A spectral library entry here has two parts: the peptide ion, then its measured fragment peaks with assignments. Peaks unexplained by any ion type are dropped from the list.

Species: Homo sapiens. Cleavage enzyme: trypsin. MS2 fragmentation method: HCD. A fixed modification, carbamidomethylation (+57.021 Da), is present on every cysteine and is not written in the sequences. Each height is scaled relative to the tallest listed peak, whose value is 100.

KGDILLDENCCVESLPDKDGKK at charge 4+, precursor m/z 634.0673
#1 102.056|21 Imm-E
#2 129.103|34 y1-H2O
#3 130.087|12 y1-NH3
#4 133.044|25 Imm-C(cam)
#5 147.113|18 y1
#6 201.124|11 SL internal
#7 217.083|11 ES internal
#8 229.119|28 DI internal
#9 245.078|17 DE internal
#10 283.141|9 b3-H2O
#11 301.152|12 b3
#12 316.151|11 VES internal
#13 332.230|10 y3
#14 394.221|22 y7 2+
#15 414.237|42 b4
#16 494.278|9 y9 2+
#17 499.329|22 a5
#18 509.312|8 b5-H2O
#19 512.580|11 y13 3+
#20 527.322|100 b5
#21 549.798|19 y10-H2O 2+
#22 558.801|35 y10 2+
#23 575.353|12 y5
#24 579.779|14 b10 2+
#25 608.336|38 y11 2+
#26 612.409|10 a6
#27 640.407|44 b6
#28 688.350|31 y12 2+
#29 755.434|42 b7
#30 768.367|22 y13 2+
#31 787.435|82 y7
#32 816.871|8 y14-NH3 2+
#33 817.373|9 b14 2+
#34 825.384|20 y14 2+
#35 881.398|14 y15-NH3 2+
#36 884.476|25 b8
#37 900.515|8 y8
#38 938.917|18 y16-NH3 2+
#39 947.424|14 y16 2+
#40 987.555|21 y9
#41 998.528|15 b9
#42 1116.592|19 y10
#43 1215.660|8 y11
Confidence: 99%

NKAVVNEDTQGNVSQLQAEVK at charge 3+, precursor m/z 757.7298
#1 101.072|12 Imm-Q
#2 102.056|13 Imm-E
#3 129.103|20 y1-H2O
#4 147.114|17 y1
#5 243.146|13 b2
#6 246.182|14 y2
#7 314.184|15 b3
#8 413.253|34 b4
#9 446.263|23 y4
#10 512.322|28 b5
#11 574.323|22 y5
#12 687.417|23 y6
#13 755.404|14 b7
#14 815.464|22 y7
#15 870.431|16 b8
#16 902.497|100 y8
#17 1001.575|21 y9
#18 1156.572|13 b11
#19 1172.640|26 y11
Confidence: 99%